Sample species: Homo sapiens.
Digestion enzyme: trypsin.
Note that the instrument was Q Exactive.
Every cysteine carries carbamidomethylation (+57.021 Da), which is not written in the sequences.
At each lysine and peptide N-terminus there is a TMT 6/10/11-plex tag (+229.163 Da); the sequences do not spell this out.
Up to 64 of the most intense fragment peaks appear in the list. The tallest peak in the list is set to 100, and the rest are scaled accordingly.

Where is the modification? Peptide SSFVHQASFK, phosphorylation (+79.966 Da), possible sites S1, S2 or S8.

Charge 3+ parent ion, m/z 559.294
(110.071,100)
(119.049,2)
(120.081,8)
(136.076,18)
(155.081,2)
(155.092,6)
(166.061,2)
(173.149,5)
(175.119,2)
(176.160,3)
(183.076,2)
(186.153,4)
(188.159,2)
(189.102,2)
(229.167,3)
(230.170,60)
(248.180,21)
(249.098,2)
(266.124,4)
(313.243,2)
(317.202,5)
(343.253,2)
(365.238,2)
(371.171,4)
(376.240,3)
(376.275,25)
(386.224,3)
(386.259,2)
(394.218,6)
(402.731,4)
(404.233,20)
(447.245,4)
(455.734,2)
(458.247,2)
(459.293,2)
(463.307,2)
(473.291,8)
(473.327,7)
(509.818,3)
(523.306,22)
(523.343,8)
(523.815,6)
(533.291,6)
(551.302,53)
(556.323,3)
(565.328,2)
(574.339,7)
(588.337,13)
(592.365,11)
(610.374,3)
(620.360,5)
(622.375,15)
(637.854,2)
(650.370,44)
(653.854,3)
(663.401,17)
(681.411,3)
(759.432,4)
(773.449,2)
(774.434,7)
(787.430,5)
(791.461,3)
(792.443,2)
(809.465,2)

ion(s): b2 at 404.233, b3 at 551.302 and b4 at 650.370 | fits: S8 | does not fit: S2. Supporting ion data: b2 at 404.233, b3 at 551.302 and b4 at 650.370. Fit: S8, not S1. It sits on S8: SSFVHQAS(+79.97)FK.

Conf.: 0.99
Fragment annotation: 110.071 [imm(H)]; 120.081 [imm(F)]; 230.170 [cleaved tag]; 266.124 [internal-HQ]; 317.202 [b1]; 376.240 [a2]; 376.275 [y1]; 386.224 [b2-H2O]; 394.218 [b5++]; 404.233 [b2]; 458.247 [b6++]; 523.306 [a3]; 523.343 [y2]; 533.291 [b3-H2O]; 551.302 [b3]; 592.365 [y3-H3PO4]; 622.375 [a4]; 650.370 [b4]; 663.401 [y4-H3PO4]; 759.432 [a5]; 787.430 [b5]; 791.461 [y5-H3PO4]